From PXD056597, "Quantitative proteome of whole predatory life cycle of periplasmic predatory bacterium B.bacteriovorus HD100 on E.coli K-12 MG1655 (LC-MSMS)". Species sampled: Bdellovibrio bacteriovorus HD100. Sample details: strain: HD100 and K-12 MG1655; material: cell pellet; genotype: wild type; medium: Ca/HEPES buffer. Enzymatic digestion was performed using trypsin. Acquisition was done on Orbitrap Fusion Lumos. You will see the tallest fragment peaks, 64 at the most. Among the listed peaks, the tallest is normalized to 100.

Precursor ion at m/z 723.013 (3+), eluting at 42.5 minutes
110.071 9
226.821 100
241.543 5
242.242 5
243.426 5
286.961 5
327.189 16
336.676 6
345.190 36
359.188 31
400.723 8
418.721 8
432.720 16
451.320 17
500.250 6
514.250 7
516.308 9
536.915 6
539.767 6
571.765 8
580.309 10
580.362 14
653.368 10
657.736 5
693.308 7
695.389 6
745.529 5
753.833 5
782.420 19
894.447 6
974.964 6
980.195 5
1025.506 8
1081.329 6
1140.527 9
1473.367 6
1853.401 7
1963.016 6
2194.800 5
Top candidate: [+304.2071]-M[+15.9949]QHFYDNESDEK[+304.2071], very strong
PTMs: a TMTpro tag on the N-terminus, oxidation on M1 and a TMTpro tag on K12
Calculated mass: 2166.0185 Da
Intensity explained: 39%
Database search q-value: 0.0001
Taxon: Bdellovibrio bacteriovorus
Measured neutral mass: 2166.017 Da
Order taken from the database: M1-Q2, N7-E8
Assignments: {"y(1)": 451.320, "y(2)": 580.362, "y(3)": 695.389, "y(4)": 782.420, "y(6)": 1025.506, "y(7)": 1140.527, "b(2)": 580.309, "b(3)^2": 359.188, "b(4)^2": 432.720, "b(5)^2": 514.250, "b(6)^2": 571.765, "b(8)^2": 693.308, "b(2)-CH4SO": 516.308, "b(3)-CH4SO": 653.368, "immonium H": 110.071}